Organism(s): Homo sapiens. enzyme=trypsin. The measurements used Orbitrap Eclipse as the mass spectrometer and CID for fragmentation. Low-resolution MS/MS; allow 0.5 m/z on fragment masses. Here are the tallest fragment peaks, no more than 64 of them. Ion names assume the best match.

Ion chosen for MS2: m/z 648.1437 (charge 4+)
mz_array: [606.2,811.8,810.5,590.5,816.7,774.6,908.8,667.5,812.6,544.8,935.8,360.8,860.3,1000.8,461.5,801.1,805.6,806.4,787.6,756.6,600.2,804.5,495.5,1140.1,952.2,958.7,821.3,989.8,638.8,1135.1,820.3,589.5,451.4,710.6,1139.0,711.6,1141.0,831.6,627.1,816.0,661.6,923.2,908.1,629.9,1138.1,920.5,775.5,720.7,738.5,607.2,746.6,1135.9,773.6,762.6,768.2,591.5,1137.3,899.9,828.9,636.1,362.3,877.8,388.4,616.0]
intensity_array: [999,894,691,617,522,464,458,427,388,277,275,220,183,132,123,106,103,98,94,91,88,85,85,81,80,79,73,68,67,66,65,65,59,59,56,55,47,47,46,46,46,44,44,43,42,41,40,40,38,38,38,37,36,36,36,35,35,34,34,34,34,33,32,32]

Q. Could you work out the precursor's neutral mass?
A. Evaluating 4 × (m/z − 1.00728) gives 2588.546 Da.

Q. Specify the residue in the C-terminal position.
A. The residue is arginine (R).

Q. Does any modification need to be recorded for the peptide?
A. Yes, the peptide bears a TMTpro tag on the N-terminus, a TMTpro tag on K10 and a TMTpro tag on K15.

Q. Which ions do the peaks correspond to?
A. 720.7 y3 +IK[TMTpro]R; 360.8 y3²⁺; 989.8 y6 +PGD; 495.5 y6²⁺; 768.2 y8²⁺ +IK[TMTpro]; 816.7 y9²⁺ +P; 544.8 y9³⁺; 860.3 y10²⁺ +S; 908.8 y11²⁺ +P; 606.2 y11³⁺; 952.2 y12²⁺ +S; 1000.8 y13²⁺ +P; 667.5 y13³⁺; 362.3 b1 +[TMTpro]-G; 461.5 b2 +V; 590.5 b3 +E; 774.6 b5 +PS; 958.7 b7 +PS; 801.1 b10²⁺ +PIK[TMTpro]; 935.8 b13²⁺ +PGD; 589.5 y2-H2O; 756.6 b5-H2O; 591.5 b3 iso1; 775.5 b5 iso1

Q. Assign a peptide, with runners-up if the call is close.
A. [TMTpro]-GVEPSPSPIK[TMTpro]PGDIK[TMTpro]R
Conf.: secure, 99%

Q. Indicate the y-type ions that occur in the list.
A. y3, y6, y8, y9, y10, y11, y12 and y13.

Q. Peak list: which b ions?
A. b1, b2, b3, b5, b7, b10 and b13.

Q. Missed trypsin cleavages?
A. Yes, 1: after K15.

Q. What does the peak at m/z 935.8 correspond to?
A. m/z 935.8 is due to b13²⁺, that is, the first 13 residues (GVEPSPSPIKPGD), charge 2+.